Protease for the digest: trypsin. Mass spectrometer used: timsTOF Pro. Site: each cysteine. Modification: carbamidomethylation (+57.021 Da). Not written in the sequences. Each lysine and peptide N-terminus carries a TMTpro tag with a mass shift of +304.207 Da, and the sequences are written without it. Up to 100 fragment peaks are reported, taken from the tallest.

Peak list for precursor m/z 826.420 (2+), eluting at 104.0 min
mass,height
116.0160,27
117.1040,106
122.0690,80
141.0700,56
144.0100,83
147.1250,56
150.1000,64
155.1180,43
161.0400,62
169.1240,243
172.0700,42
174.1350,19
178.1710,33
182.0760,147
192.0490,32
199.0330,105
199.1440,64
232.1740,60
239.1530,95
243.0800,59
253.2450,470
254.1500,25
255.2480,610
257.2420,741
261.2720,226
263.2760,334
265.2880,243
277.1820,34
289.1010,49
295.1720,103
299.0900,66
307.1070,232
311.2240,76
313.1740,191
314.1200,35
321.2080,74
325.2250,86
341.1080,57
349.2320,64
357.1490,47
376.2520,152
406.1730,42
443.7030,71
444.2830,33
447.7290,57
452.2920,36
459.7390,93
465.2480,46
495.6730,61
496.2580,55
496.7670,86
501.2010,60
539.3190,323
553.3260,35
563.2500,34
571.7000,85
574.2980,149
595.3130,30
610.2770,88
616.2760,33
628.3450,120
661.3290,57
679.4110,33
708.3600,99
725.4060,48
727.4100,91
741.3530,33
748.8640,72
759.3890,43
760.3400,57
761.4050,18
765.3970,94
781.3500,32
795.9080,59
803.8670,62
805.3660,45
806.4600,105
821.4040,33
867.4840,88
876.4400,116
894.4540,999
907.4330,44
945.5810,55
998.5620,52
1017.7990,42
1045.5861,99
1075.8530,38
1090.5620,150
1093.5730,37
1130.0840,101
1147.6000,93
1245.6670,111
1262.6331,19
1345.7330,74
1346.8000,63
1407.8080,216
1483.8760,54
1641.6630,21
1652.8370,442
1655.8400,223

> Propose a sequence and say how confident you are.
AYPEEPVGVVCQ
Confidence in the match: 99%

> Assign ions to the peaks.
[(254.1500, "internal-PVG"), (307.1070, "y2"), (376.2520, "b1"), (406.1730, "y3"), (539.3190, "b2"), (661.3290, "y6"), (741.3530, "y7-NH3"), (765.3970, "b4"), (876.4400, "b5-H2O"), (894.4540, "b5"), (1090.5620, "b7"), (1147.6000, "b8"), (1345.7330, "b10")]

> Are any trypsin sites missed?
Missed sites: 0.

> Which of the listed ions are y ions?
y2, y3 and y6.

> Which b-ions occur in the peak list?
b1, b2, b4, b5, b7, b8 and b10.

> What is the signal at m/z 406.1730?
Assignment for m/z 406.1730: y3, i.e. the last 3 residues (VCQ), charge 1+.